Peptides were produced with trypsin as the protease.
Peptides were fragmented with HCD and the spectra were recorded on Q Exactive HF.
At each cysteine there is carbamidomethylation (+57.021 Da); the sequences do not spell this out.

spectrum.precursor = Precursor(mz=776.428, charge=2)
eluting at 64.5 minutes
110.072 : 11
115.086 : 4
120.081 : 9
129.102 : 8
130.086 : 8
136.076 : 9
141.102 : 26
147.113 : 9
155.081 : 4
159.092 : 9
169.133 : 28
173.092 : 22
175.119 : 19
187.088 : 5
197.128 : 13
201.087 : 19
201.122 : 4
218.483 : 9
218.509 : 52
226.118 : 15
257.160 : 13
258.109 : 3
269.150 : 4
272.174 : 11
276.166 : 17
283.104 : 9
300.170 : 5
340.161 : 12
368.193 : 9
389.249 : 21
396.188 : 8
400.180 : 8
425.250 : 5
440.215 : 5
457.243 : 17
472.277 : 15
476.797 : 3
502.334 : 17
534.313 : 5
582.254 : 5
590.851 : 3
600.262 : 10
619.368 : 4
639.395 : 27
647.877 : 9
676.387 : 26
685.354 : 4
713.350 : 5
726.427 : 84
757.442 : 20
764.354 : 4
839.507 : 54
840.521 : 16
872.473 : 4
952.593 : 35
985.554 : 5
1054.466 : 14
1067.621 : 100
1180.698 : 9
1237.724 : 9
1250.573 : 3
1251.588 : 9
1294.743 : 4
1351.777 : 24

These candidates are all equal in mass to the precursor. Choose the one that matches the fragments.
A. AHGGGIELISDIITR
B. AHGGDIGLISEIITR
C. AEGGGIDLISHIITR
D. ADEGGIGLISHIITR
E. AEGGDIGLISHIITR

C - AEGGGIDLISHIITR.

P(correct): 0.99
Annotation:
175.119	y1
276.166	y2
389.249	y3
502.334	y4
639.395	y5
726.427	y6
839.507	y7
952.593	y8
476.797	y8++
1067.621	y9
534.313	y9++
1180.698	y10
590.851	y10++
1237.724	y11
619.368	y11++
1294.743	y12
647.877	y12++
1351.777	y13
676.387	y13++
201.087	b2
258.109	b3
600.262	b7
713.350	b8
582.254	b7-H2O
173.092	a2
685.354	a8
201.122	internal-IS
110.072	Imm-H